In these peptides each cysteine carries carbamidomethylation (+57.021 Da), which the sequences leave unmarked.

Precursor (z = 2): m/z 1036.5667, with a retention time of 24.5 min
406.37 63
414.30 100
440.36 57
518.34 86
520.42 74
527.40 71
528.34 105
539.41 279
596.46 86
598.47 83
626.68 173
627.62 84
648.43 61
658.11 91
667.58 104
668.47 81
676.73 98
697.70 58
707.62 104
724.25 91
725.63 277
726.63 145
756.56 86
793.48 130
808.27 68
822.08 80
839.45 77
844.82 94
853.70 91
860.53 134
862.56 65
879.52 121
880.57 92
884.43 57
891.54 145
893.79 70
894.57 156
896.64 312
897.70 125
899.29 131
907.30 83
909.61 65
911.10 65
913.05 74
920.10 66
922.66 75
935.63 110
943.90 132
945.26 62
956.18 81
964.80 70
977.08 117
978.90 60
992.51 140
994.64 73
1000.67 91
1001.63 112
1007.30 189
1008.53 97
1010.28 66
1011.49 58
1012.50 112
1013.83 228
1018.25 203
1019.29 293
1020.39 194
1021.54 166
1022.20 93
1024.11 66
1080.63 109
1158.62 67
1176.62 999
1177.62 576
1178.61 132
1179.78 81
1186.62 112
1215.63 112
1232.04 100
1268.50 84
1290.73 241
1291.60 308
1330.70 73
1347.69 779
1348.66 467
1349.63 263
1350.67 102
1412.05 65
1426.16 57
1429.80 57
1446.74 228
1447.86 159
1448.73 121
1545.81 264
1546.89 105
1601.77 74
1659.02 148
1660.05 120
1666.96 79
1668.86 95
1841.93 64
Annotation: 406.37 = y4 | 793.48 = y7 | 894.57 = y8 | 1008.53 = y9 | 1176.62 = y11 | 1290.73 = y12 | 1347.69 = y13 | 1446.74 = y14 | 1545.81 = y15 | 1659.02 = y16 | 943.90 = y18++ | 414.30 = b4 | 527.40 = b5 | 725.63 = b7 | 896.64 = b9 | 1666.96 = b16 | 920.10 = b18++ | 1158.62 = y11-H2O | 1330.70 = y13-NH3 | 1429.80 = y14-NH3 | 707.62 = b7-H2O | 598.47 = a6 | 879.52 = b9-NH3 or y17++ | 726.63 = b7 M+1 | 897.70 = b9 M+1 | 1177.62 = y11 M+1 | 1348.66 = y13 M+1 | 1447.86 = y14 M+1 | 1546.89 = y15 M+1 | 1660.05 = y16 M+1
Leading candidate: SVKVIVVGNPANTNCLTASK
ID confidence: 0.99
PTMs: only the fixed ones
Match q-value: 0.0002
Protein: Malate dehydrogenase, cytoplasmic (Mdh1, O88989)
Organism: Rattus norvegicus
Observed mass: 2071.119 Da
Residues the ladder does not order: S1-V2, K3-V4, P10-A11, N14-L16, T17-A18, S19-K20

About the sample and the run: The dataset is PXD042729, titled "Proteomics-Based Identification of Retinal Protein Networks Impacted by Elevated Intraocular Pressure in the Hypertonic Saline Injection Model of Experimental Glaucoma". Biological source: Rattus norvegicus. Experimental condition: strain: Brown Norway; material: retina. The enzyme used for digestion was trypsin. Instrument | LTQ Orbitrap Velos. The fragment scans are low resolution (about ±0.5 m/z).